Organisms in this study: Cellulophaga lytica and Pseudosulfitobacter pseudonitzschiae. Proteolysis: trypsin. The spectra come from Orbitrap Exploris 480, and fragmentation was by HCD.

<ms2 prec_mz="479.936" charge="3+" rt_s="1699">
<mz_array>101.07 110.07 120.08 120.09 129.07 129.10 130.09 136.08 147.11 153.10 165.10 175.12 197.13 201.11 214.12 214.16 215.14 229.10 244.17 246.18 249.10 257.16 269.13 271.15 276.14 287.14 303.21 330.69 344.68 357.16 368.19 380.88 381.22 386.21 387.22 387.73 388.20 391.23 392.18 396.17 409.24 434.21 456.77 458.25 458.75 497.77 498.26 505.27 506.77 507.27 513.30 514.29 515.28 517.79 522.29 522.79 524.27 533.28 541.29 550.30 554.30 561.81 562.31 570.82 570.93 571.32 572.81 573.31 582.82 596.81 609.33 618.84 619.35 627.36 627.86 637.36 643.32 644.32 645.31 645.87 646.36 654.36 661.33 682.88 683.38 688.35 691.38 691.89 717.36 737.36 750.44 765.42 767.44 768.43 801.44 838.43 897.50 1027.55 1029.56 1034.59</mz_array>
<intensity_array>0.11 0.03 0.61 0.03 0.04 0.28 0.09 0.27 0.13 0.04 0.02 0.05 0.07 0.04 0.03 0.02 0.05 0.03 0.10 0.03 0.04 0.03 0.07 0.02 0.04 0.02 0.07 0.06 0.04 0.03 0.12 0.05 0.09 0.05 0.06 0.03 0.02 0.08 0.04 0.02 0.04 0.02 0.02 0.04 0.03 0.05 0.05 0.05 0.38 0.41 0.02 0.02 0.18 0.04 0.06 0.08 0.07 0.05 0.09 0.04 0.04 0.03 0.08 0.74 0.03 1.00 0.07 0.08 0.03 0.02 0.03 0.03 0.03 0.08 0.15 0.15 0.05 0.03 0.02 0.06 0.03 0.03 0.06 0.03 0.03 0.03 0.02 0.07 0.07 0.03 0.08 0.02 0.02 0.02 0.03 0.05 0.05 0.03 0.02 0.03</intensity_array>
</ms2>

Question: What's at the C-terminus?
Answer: K (lysine).

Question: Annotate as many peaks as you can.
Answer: y1 +K (147.11), y2 +V (246.18), y3 +Y (409.24), y4 +D (524.27), y5 +L (637.36), y6 +L (750.44), y7 +F (897.50), y8 +H (1034.59), y8²⁺ (517.79), y10²⁺ +KQ (645.87), b4 (541.29), b4²⁺ (271.15), b5 +F (688.35), b5²⁺ (344.68), b6 +L (801.44), b8 +LD (1029.56), b8²⁺ (515.28), b9²⁺ +Y (596.81), b10²⁺ +V (646.36), y1-H2O (129.10), y1-NH3 (130.09), y3-H2O (391.23), y5-H2O (619.35), y9-H2O²⁺ (572.81), y9-NH3²⁺ (573.31), b8-NH3²⁺ (506.77), a4 (513.30), int LDY (392.18), imm. Q (101.07), imm. H (110.07), imm. F (120.08), imm. Y (136.08), b8-NH3²⁺ M+1 (507.27)

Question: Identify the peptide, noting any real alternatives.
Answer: FKQHFLLDYVK, firm

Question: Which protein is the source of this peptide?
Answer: LmbE family protein (Celly_3156, F0RE18, Cellulophaga lytica), residues 681 to 691.

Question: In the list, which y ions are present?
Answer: y1, y2, y3, y4, y5, y6, y7, y8 and y10.

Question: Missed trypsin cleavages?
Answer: 1 missed: after K2.